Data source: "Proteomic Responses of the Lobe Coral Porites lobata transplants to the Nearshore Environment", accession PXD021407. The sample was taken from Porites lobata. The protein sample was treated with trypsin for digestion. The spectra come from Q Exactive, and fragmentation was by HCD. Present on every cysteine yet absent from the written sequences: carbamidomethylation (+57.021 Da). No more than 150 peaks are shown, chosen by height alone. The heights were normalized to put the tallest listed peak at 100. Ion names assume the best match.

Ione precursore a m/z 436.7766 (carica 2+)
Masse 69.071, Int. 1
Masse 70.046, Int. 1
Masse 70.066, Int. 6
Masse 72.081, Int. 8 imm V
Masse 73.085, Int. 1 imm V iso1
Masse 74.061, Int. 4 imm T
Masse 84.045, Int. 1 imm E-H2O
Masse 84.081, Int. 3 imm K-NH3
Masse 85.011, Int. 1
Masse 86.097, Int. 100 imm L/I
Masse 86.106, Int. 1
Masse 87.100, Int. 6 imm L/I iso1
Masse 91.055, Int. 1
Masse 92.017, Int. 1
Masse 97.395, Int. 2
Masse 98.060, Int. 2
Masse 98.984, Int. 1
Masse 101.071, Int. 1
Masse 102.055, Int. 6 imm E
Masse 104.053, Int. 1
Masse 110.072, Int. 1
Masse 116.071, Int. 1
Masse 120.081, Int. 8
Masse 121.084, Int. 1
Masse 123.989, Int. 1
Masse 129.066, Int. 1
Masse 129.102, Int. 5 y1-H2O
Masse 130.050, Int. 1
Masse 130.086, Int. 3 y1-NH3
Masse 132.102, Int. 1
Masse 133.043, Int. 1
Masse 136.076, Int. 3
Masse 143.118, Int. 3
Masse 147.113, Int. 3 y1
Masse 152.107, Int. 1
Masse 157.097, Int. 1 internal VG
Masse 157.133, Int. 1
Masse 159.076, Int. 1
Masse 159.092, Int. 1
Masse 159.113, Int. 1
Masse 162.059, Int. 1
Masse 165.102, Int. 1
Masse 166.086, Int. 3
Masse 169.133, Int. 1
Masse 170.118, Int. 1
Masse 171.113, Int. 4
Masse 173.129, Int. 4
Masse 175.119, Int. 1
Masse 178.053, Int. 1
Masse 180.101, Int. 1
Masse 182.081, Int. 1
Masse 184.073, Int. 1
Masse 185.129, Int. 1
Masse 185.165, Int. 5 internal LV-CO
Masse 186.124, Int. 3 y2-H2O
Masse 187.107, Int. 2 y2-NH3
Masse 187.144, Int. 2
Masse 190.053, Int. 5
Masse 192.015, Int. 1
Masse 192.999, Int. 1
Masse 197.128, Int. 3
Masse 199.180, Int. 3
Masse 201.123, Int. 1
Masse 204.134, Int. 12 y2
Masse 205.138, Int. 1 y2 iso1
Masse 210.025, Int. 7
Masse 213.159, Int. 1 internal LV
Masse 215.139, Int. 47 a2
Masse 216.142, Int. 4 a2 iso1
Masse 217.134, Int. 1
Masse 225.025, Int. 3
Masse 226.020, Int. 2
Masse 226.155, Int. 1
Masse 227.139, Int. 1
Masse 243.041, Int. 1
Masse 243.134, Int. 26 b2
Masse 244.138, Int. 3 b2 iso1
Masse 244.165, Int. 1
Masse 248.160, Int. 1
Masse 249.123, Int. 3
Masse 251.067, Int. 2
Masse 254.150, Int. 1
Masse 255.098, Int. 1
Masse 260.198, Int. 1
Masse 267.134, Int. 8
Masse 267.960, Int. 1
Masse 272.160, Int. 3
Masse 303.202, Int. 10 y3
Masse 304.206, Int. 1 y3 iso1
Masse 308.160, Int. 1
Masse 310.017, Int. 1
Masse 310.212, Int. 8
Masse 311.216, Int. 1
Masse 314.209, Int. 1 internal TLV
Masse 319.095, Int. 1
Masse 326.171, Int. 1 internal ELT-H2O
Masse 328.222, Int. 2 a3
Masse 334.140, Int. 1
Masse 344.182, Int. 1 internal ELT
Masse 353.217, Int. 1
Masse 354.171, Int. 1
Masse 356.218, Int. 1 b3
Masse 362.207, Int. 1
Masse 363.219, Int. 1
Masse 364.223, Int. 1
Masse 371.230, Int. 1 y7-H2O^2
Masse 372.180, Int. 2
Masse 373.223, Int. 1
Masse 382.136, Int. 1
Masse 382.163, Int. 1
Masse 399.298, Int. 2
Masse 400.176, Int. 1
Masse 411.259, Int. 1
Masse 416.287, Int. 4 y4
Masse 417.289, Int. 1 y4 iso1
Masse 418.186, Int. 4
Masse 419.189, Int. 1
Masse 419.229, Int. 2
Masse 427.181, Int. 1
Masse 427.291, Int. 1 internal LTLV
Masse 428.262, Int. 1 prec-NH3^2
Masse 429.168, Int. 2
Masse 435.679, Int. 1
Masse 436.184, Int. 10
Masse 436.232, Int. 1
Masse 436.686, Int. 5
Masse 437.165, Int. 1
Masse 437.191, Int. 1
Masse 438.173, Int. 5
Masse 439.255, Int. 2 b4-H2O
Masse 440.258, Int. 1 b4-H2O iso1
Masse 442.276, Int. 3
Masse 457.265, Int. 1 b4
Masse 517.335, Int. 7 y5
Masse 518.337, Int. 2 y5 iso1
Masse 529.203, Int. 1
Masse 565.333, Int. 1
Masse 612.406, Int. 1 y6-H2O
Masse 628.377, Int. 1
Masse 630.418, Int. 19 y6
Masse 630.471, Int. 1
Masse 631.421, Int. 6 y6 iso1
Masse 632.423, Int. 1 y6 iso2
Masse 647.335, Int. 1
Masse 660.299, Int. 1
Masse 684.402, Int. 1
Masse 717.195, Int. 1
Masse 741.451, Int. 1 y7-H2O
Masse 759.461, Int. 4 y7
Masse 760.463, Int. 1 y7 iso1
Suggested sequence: LELTLVGK [high, 99%]
Chemical formula: C40H73N9O12 | Monoisotopic mass: 871.5379 Da | Error: +0.9 ppm | From protein: Large ribosomal subunit protein uL6 (PLOB_00042944, A0ABN8N3B2) | Neutral mass: 871.539 Da | Order not shown by the fragments: none